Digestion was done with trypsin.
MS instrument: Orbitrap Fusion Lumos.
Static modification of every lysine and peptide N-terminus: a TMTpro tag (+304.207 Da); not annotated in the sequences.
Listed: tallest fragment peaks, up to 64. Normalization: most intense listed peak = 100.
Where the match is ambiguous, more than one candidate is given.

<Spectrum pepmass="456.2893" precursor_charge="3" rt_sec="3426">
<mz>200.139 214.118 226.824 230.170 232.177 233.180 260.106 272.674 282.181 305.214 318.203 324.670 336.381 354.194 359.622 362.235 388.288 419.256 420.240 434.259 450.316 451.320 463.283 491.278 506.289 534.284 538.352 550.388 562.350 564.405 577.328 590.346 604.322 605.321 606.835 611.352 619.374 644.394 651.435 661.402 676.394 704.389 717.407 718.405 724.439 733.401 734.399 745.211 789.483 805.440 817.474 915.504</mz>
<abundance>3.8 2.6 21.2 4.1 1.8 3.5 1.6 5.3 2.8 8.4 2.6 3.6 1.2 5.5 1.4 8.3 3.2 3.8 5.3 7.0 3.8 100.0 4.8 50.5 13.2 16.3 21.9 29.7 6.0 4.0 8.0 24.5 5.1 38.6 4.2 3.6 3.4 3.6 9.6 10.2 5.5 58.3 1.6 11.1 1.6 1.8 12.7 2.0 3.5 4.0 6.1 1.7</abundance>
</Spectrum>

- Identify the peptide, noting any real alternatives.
  1) GEVNLVK	confident

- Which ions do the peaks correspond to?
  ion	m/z
int VN	214.118
cleaved tag	305.214
b1	362.235
y1	451.320
a2	463.283
b2	491.278
y2	550.388
a3	562.350
b3	590.346
a4	676.394
b4	704.389
a5	789.483
b5	817.474

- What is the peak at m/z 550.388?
  It is y2 at m/z 550.388: the last 2 residues (VK), charge 1+.

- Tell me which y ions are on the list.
  y1 and y2.

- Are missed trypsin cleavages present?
  The peptide contains none.